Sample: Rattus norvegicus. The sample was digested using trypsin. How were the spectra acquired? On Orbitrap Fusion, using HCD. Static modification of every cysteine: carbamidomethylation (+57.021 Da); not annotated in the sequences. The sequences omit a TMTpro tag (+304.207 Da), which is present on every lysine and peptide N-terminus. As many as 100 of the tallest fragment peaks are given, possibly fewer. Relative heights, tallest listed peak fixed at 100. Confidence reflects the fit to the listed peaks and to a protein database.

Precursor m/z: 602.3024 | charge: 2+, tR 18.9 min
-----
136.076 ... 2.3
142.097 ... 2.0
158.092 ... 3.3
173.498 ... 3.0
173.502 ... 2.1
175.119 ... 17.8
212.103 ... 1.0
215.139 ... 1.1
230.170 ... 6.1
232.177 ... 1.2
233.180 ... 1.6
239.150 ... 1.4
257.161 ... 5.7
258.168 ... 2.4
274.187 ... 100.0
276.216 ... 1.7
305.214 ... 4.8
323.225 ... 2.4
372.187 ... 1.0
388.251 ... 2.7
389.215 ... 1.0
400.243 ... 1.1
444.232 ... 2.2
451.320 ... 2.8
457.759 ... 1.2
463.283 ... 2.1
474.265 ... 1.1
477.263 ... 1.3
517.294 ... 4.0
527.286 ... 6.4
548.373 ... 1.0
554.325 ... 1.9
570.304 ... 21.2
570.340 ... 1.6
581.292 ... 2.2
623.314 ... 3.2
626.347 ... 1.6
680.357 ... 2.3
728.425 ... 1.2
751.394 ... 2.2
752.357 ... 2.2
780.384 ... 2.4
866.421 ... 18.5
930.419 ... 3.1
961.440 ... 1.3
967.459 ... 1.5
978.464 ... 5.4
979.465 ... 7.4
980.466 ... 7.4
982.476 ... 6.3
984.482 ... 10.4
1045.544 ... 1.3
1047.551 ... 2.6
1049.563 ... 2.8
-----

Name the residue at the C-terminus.
R, arginine.

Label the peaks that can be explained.
- imm. Y, 136.076
- y(1)-17, 158.092
- y(1), 175.119
- y(2)-17, 257.161
- y(2), 274.187
- cleaved tag, 305.214
- y(3)-17, 372.187
- y(3), 389.215
- b(2)-64, 517.294
- parent-64^2, 570.304
- b(2), 581.292
- y(5), 623.314
- b(3)-64, 680.357
- b(4)-64, 751.394
- y(6), 752.357
- b(5)-64, 866.421
- b(5), 930.419

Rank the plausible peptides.
1. M[Oxidation]EYADVR (99%)

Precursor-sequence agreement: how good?
Theoretical m/z 602.3036; mass error -2.0 ppm.

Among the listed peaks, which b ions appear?
b2 and b5.

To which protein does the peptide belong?
Geranylgeranyl transferase type-2 subunit alpha (Rabggta, Q08602), residues 438 to 444.